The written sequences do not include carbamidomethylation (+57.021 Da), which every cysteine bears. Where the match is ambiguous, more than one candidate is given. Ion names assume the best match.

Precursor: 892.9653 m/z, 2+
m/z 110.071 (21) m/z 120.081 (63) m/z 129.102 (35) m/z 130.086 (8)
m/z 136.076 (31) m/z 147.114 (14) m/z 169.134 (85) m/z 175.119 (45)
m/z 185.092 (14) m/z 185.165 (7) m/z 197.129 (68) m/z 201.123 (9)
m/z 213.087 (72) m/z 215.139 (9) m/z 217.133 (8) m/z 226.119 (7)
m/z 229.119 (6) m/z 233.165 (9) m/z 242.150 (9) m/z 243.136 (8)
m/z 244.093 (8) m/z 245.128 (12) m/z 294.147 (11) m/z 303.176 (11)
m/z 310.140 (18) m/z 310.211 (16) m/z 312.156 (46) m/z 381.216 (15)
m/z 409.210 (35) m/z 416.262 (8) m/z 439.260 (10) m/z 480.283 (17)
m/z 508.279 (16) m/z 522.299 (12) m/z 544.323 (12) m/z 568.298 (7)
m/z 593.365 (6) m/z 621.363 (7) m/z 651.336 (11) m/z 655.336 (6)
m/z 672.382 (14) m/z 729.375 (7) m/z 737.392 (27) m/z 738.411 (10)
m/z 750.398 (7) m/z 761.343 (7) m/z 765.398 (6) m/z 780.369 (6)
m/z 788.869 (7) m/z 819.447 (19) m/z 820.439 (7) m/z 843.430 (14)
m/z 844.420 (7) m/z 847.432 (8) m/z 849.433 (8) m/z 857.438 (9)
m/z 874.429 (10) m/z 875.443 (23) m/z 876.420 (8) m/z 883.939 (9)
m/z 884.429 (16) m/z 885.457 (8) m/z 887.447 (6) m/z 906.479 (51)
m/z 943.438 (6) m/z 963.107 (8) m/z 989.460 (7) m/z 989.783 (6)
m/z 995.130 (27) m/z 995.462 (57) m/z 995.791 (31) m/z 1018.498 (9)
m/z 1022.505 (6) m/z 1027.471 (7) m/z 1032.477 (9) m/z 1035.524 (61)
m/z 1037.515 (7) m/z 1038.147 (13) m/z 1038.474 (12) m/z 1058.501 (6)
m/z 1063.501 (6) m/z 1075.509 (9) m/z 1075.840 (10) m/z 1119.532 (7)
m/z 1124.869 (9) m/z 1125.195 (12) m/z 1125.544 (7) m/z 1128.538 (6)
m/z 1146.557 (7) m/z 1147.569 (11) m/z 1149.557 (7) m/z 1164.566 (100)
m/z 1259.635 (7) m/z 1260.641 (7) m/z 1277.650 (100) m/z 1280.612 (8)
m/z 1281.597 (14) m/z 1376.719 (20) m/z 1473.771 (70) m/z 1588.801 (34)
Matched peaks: 175.119 y1 +R, 303.176 y2 +Q, 416.262 y3 +L, 544.323 y4 +Q, 672.382 y5 +Q, 819.447 y6 +F, 906.479 y7 +S, 1035.524 y8 +E, 1164.566 y9 +E, 1277.650 y10 +L, 1376.719 y11 +V, 1473.771 y12 +P, 737.392 y12++, 1588.801 y13 +D, 843.430 y14++ +P, 197.129 b2 +VP, 312.156 b3 +D, 409.210 b4 +P, 508.279 b5 +V, 621.363 b6 +L, 750.398 b7 +E, 1018.498 y8-NH3, 1146.557 y9-H2O, 1259.635 y10-H2O, 294.147 b3-H2O, 169.134 a2, 381.216 a4, 480.283 a5, 593.365 a6, 185.092 int PD-CO, 213.087 int PD, 215.139 int LE-CO, 242.150 int QL, 243.136 int LE, 310.140 int PDP, 310.211 int PVL, 568.298 int PVLEE, 651.336 int PDPVLE, 120.081 F immonium, 1260.641 y10-H2O 13C
Top hit: VPDPVLEESFQQLQR - confident
Mods: none
Chemical formula: C79H125N21O26
Monoisotopic mass: 1783.9105 Da
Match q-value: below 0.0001
From protein: Periplakin (PPL, O60437)
Residues: 941-955
Taxon: Homo sapiens
Measured neutral mass: 1783.916 Da
Order not fixed by the main ion series: none

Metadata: Sampled organism(s): Homo sapiens. Sample details: material: integrin adhesion complexes from keratinocytes; time: 72 h culture; extract: DTBP-crosslinked integrin adhesion complex isolation, in-gel trypsin digestion. Proteins were proteolysed with trypsin. For these measurements the instrument was Q Exactive HF.